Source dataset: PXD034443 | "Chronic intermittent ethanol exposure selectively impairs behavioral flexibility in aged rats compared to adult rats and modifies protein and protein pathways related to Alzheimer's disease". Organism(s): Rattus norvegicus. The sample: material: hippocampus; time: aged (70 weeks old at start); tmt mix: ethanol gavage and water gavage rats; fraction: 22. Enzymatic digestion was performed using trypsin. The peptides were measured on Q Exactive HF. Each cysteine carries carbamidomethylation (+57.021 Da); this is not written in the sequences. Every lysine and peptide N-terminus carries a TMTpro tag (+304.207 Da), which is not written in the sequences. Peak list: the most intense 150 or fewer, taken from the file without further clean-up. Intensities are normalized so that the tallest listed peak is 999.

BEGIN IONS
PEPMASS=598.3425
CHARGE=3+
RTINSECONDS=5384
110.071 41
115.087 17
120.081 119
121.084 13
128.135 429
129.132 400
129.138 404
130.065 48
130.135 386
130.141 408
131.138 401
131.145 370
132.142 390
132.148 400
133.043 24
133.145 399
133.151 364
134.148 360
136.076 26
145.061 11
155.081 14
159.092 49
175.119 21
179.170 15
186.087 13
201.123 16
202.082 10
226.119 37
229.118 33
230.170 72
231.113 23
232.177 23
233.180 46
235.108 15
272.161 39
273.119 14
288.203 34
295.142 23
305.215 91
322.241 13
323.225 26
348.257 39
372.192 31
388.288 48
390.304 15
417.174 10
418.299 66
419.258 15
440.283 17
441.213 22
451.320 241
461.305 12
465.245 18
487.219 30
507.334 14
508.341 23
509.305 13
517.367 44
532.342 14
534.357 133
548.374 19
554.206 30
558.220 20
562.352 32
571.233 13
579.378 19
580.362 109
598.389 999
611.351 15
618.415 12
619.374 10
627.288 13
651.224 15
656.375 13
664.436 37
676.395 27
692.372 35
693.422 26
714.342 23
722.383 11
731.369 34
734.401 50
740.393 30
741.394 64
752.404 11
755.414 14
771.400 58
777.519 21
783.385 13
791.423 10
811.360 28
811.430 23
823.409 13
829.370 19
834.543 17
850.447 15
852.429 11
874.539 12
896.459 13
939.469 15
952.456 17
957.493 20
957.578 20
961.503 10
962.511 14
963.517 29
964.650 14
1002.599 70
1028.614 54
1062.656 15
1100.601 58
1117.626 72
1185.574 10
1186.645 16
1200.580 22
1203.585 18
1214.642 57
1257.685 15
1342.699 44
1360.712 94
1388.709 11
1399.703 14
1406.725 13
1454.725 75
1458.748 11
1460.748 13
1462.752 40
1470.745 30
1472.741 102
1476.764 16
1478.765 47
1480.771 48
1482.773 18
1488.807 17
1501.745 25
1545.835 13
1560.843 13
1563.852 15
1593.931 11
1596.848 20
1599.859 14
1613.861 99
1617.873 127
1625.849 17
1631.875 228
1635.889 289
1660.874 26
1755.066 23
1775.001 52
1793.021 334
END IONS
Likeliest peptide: LVFLGLDNAGK plus a calcium ion in place of two protons (+37.947 Da), site not determined
Estimated probability: 90%
Precursor neutral mass: 1792.006 Da
Annotation:
mz,ion
120.081,imm F
121.084,imm F 13C
128.135,tag reporter
129.132,tag reporter
129.138,tag reporter
130.135,tag reporter
130.141,tag reporter
131.138,tag reporter
131.145,tag reporter
132.142,tag reporter
132.148,tag reporter
133.145,tag reporter
133.151,tag reporter
134.148,tag reporter
305.215,tag ion
390.304,a1
418.299,b1
451.320,y1
508.341,y2
517.367,b2
562.352,y3-17
579.378,y3
664.436,b3
676.395,y4-17
693.422,y4
777.519,b4
829.370,y5-17
834.543,b5
1100.601,b7
1186.645,a8
1214.642,b8
1342.699,b10
1793.021,prec